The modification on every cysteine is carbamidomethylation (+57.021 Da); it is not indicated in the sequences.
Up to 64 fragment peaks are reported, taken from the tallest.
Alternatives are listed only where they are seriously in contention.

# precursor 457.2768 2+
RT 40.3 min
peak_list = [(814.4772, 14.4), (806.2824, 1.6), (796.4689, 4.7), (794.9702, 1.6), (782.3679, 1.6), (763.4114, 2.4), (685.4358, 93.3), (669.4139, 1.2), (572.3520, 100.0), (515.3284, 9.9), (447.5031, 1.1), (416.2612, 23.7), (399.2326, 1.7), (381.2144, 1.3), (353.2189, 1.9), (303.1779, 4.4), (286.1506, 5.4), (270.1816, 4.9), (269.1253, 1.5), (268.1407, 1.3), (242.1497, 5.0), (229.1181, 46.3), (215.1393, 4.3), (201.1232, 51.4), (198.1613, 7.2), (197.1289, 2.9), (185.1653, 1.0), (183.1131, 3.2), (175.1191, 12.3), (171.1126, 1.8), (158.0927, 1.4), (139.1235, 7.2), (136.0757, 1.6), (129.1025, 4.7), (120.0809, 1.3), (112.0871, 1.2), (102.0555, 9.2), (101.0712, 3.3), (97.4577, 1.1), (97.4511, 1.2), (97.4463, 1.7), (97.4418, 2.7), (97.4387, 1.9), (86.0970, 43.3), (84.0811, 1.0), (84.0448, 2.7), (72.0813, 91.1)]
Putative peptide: VEIGVLQR (confidence 99%)
Chemical formula: C40H72N12O12 | Error: -0.2 ppm | Backbone bonds with an ion: 7 of 7 | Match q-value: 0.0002 | Protein match: Proteasome subunit alpha type (G4M183) | Location: 210-217 | Protein's organism: Schistosoma mansoni | Residues the ladder does not order: none
Interpreted peaks:
175.1191: y1
303.1779: y2
416.2612: y3
515.3284: y4
572.3520: y5
685.4358: y6
814.4772: y7
229.1181: b2
158.0927: y1-NH3
286.1506: y2-NH3
399.2326: y3-NH3
796.4689: y7-H2O
381.2144: b4-H2O
201.1232: a2
171.1126: internal IG
242.1497: internal LQ
270.1816: internal IGV
72.0813: imm(V)
84.0448: imm(E-H2O)
86.0970: imm(L/I)
101.0712: imm(Q)
102.0555: imm(E)
112.0871: imm(R-NH3)

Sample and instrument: In terms of species, the sample is from Schistosoma mansoni. Conditions of this sample: material: esophageal fragment; time: adult, 45 days after mouse infection. Enzymatic digestion was performed using trypsin.